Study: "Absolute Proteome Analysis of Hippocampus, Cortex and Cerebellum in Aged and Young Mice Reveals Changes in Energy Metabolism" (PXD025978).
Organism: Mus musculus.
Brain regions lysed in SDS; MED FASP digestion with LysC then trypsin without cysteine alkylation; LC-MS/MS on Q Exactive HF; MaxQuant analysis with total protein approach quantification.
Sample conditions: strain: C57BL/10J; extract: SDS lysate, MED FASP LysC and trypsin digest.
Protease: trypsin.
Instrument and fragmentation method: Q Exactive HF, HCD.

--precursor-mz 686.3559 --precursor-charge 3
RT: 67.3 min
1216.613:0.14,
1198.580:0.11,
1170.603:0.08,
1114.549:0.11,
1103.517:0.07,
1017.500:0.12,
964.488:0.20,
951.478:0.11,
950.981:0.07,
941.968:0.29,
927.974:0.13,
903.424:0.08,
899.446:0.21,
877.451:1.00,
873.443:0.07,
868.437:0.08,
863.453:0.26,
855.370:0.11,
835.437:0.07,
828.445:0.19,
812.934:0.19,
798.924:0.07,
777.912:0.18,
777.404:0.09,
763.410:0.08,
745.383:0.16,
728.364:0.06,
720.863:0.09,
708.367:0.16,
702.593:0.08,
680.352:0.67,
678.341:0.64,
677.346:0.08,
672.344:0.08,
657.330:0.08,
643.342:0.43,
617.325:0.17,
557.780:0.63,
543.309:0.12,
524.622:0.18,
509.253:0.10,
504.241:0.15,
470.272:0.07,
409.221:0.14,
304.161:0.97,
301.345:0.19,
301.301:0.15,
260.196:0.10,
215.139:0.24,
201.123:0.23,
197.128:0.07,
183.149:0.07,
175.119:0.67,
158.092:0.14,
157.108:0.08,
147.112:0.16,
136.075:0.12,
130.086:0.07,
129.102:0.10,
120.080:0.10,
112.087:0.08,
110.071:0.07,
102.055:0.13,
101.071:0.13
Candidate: ELNERWRSLQQLAEER
Estimated confidence: high
Competing matches: none in contention
Modifications: none
Elemental formula: C87H141N29O29
Monoisotopic mass: 2056.0450 Da
Matched intensity: 53%
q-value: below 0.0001
Protein's organism: Mus musculus
Residues the ladder does not order: L2-R5, W6-L9
Labelled peaks: b(14) 2+ at 877.451; y(2) at 304.161; y(1) at 175.119; precursor-H2O 3+ at 680.352; y(15) 3+ at 643.342; b(15) 2+ at 941.968; a(2) at 215.139; int SL at 201.123; y(14)-NH3 2+ at 899.446; b(13) 2+ at 812.934; y(12)-NH3 2+ at 777.912; y(5) at 617.325; y(6) at 745.383; y(11) 2+ at 708.367; y(4) at 504.241; y(1)-NH3 at 158.092; imm. Q at 101.071; a(1) at 102.055; b(11) 2+ at 720.863; imm. R-NH3 at 112.087; y(1)-H2O at 157.108; y(7) at 873.443